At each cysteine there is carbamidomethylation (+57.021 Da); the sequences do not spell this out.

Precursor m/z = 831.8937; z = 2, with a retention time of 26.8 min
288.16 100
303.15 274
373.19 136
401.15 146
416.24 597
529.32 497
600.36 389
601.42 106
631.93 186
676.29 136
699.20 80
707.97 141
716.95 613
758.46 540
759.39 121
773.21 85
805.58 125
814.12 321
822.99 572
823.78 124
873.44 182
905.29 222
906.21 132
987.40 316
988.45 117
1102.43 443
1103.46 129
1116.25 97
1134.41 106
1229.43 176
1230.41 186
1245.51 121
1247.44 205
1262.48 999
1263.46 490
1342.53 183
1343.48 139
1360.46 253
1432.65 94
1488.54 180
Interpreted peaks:
* 303.15 = y2 +QR
* 416.24 = y3 +I
* 529.32 = y4 +L
* 600.36 = y5 +A
* 758.46 = y7 +GT
* 873.44 = y8 +D
* 987.40 = y9 +N
* 1102.43 = y10 +D
* 1262.48 = y11 +C
* 631.93 = y11(2+)
* 1432.65 = y13 +GI
* 716.95 = y13(2+)
* 288.16 = b3 +TEG
* 401.15 = b4 +I
* 676.29 = b6 +CD
* 905.29 = b8 +ND
* 1134.41 = b11 +GTA
* 1247.44 = b12 +L
* 1360.46 = b13 +I
* 1488.54 = b14 +Q
* 1245.51 = y11-NH3
* 707.97 = y13-H2O(2+)
* 773.21 = b7-NH3
* 1229.43 = b12-H2O
* 1230.41 = b12-NH3
* 1342.53 = b13-H2O
* 373.19 = a4
* 822.99 = precursor-H2O(2+)
* 601.42 = y5+i
* 759.39 = y7+i
* 906.21 = b8+i
* 988.45 = y9+i
* 1103.46 = y10+i
* 1263.46 = y11+i
* 1343.48 = b13-H2O+i
Suggested sequence: TEGICDNDGTALIQR
How sure: confident, 99%
Molecular formula: C66H111N21O27S
Monoisotopic mass: 1661.7679 Da
From protein: Adenylate kinase (adk, A0AAC9QT25)
Neutral mass: 1661.773 Da
Order not shown by the fragments: T1-E2, G9-T10

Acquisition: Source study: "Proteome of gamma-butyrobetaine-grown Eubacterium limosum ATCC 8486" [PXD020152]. The sample material stems from Eubacterium limosum. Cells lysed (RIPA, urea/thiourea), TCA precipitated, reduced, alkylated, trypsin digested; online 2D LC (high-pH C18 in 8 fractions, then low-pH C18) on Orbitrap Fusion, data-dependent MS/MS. Proteins were subjected to digestion with trypsin. Data were collected on Orbitrap Fusion. Fragments were measured at unit resolution, so match them within 0.5 m/z.